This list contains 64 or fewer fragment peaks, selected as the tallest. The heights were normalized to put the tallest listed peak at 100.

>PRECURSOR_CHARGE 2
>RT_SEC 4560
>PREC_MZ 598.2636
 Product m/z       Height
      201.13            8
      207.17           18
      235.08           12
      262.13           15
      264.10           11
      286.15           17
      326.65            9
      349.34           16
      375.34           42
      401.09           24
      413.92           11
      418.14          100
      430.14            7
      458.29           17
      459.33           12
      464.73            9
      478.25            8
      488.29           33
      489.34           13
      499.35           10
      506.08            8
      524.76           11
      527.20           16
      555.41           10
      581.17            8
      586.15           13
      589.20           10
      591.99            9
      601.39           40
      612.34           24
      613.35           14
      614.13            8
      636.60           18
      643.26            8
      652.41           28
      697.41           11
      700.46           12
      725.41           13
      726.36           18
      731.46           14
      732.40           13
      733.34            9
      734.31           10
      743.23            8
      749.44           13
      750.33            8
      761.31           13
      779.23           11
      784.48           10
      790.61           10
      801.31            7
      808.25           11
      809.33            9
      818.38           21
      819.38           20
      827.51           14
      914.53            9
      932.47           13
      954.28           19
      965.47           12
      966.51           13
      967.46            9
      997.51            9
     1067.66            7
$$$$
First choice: SFNFGGPAPGMN
Chance of being right: 99%
Elemental formula: C53H74N14O16S | Explained intensity: 25% | Bond coverage: 7 of 11 | Measured neutral mass: 1194.513 Da | Residues whose order the peaks leave open: S1-F2, P7-A8, P9-G10, M11-N12
Annotated peaks:
207.17	a2
235.08	b2
264.10	y2
349.34	b3
418.14	y4
478.25	b4-H2O
586.15	y6
589.20	p-H2O++
643.26	y7
700.46	y8
761.31	b8-NH3
914.53	b10-H2O
932.47	b10

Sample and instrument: Source organism: Mus musculus. Sample conditions: material: oncogene-expressing (E1A, HRas G12V) mouse embryonic fibroblasts; genotype: Rnf144b knockdown (shRNA); medium: DMEM with 10% FBS. Digest: trypsin. For these measurements the instrument was Orbitrap Eclipse and fragmentation was done by HCD. Fragment m/z values are accurate only to about 0.5.